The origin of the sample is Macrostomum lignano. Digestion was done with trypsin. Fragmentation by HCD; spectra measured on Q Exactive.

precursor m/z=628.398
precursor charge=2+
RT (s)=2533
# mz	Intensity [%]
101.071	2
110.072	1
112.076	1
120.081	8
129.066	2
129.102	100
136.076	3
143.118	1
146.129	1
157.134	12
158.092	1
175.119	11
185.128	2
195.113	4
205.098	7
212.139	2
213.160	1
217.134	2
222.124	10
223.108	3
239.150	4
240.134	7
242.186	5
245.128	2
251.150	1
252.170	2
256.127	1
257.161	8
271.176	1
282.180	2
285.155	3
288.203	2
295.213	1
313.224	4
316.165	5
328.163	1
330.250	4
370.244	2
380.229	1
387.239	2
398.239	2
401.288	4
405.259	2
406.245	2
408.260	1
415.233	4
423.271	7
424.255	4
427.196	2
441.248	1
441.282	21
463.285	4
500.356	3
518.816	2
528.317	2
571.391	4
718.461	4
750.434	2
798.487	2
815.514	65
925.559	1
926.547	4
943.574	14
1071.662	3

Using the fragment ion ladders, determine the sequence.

The precursor at m/z 628.398 with charge 2+ has a neutral mass of 1254.781 Da.

y-ion ladder, read starting at the C-terminus, from H2O plus a proton (19.018):
y1 175.119: +156.101 = R
y2 288.203: +113.084 = L/I
y3 401.288: +113.085 = L/I
y4 500.356: +99.068 = V
y5 571.391: +71.035 = A
y6 718.461: +147.070 = F
y7 815.514: +97.053 = P
y8 943.574: +128.060 = Q
y9 1071.662: +128.088 = K
MH+ minus the last y ion: 184.13 = tentatively A + L/I, order unknown

Beginning at a proton (1.007), read the b ions from the N-terminus:
b2 185.128: +184.121 = tentatively A + L/I, order unknown
b3 313.224: +128.096 = K
b4 441.282: +128.058 = Q

Result: [gap 184.121]KQPFAVLLR, incomplete where a mass is shown. L = Leu or Ile.

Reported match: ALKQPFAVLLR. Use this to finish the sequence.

- AL: calculated 184.121, observed 184.121
The peptide's calculated mass is 1254.781 Da.

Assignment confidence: 99%
Matched peaks: 815.514 is y7; 441.282 is b4; 943.574 is y8; 157.134 is a2; 175.119 is y1; 120.081 is imm(F); 257.161 is internal-KQ; 423.271 is b4-H2O; 316.165 is internal-PFA; 242.186 is internal-LK; 926.547 is y8-NH3; 718.461 is y6; 424.255 is b4-NH3; 313.224 is b3; 415.233 is internal-PFAV; 401.288 is y3; 571.391 is y5; 500.356 is y4; 1071.662 is y9; 288.203 is y2; 528.317 is internal-PFAVL; 101.071 is imm(Q); 370.244 is internal-LKQ; 245.128 is internal-PF; 185.128 is b2; 217.134 is internal-PF-CO; 798.487 is y7-NH3; 271.176 is y2-NH3; 158.092 is y1-NH3; 408.260 is y7²⁺; 295.213 is b3-H2O; 213.160 is internal-VL